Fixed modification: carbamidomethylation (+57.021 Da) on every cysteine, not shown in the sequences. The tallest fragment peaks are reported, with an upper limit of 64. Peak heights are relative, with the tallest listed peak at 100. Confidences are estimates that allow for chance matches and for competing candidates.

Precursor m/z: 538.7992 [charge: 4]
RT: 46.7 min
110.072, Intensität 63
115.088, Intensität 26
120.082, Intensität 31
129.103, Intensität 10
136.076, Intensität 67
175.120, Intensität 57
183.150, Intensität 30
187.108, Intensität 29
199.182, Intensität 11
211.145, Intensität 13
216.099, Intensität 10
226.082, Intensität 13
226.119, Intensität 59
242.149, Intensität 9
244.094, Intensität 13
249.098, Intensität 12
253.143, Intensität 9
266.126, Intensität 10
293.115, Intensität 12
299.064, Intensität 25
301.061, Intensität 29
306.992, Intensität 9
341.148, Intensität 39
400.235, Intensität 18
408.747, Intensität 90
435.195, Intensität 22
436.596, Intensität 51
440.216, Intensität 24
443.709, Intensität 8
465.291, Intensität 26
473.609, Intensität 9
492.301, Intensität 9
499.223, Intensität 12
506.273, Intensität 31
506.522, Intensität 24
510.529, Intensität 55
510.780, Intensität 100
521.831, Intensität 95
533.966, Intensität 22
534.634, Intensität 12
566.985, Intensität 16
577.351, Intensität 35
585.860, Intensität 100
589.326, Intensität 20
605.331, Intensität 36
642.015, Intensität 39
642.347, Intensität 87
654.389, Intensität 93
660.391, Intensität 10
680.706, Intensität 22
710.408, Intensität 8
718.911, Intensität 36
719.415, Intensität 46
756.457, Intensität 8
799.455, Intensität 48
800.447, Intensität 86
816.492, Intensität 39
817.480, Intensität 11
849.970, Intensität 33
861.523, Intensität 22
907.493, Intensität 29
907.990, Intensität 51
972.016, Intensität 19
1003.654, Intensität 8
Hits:
* LPQDVYEHQLIPLFQRVG	90%
Modifications: none | Elemental formula: C100H154N26O27 | Theoretical neutral mass: 2151.1477 Da | Precursor mass error: +9.3 ppm | Matched intensity: 71% | Bonds covered: 12 of 17 | Protein: Dead end protein homolog 1 (DND1, Q8IYX4) | Measured neutral mass: 2151.168 Da
Peaks accounted for:
110.072, Intensität 63 "Imm-H"
115.088, Intensität 26 "unknown"
120.082, Intensität 31 "Imm-F"
129.103, Intensität 10 "unknown"
136.076, Intensität 67 "Imm-Y"
175.120, Intensität 57 "unknown"
183.150, Intensität 30 "a2"
187.108, Intensität 29 "unknown"
199.182, Intensität 11 "unknown"
211.145, Intensität 13 "b2"
216.099, Intensität 10 "internal QD-28"
226.082, Intensität 13 "unknown"
226.119, Intensität 59 "internal PQ"
242.149, Intensität 9 "unknown"
244.094, Intensität 13 "internal QD"
249.098, Intensität 12 "unknown"
253.143, Intensität 9 "unknown"
266.126, Intensität 10 "internal HQ"
293.115, Intensität 12 "internal YE"
299.064, Intensität 25 "unknown"
301.061, Intensität 29 "unknown"
306.992, Intensität 9 "unknown"
341.148, Intensität 39 "internal PQD"
400.235, Intensität 18 "y7-17^2"
408.747, Intensität 90 "y7^2"
435.195, Intensität 22 "unknown"
436.596, Intensität 51 "y11^3"
440.216, Intensität 24 "internal PQDV"
443.709, Intensität 8 "unknown"
465.291, Intensität 26 "y8^2"
473.609, Intensität 9 "unknown"
492.301, Intensität 9 "internal HQLI"
499.223, Intensität 12 "unknown"
506.273, Intensität 31 "unknown"
506.522, Intensität 24 "unknown"
510.529, Intensität 55 "y17^4"
510.780, Intensität 100 "y17^4 isotope"
521.831, Intensität 95 "y9^2"
533.966, Intensität 22 "y13^3"
534.634, Intensität 12 "unknown"
566.985, Intensität 16 "y14^3"
577.351, Intensität 35 "y10-17^2"
585.860, Intensität 100 "y10^2"
589.326, Intensität 20 "unknown"
605.331, Intensität 36 "y15^3"
642.015, Intensität 39 "unknown"
642.347, Intensität 87 "unknown"
654.389, Intensität 93 "y11^2"
660.391, Intensität 10 "unknown"
680.706, Intensität 22 "unknown"
710.408, Intensität 8 "y12-17^2"
718.911, Intensität 36 "y12^2"
719.415, Intensität 46 "y6"
756.457, Intensität 8 "unknown"
799.455, Intensität 48 "y7-17"
800.447, Intensität 86 "y13^2"
816.492, Intensität 39 "y7"
817.480, Intensität 11 "unknown"
849.970, Intensität 33 "y14^2"
861.523, Intensität 22 "unknown"
907.493, Intensität 29 "y15^2"
907.990, Intensität 51 "y15^2 isotope"
972.016, Intensität 19 "unknown"
1003.654, Intensität 8 "unknown"

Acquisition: Taxonomy: Homo sapiens. How were the ions fragmented? By HCD.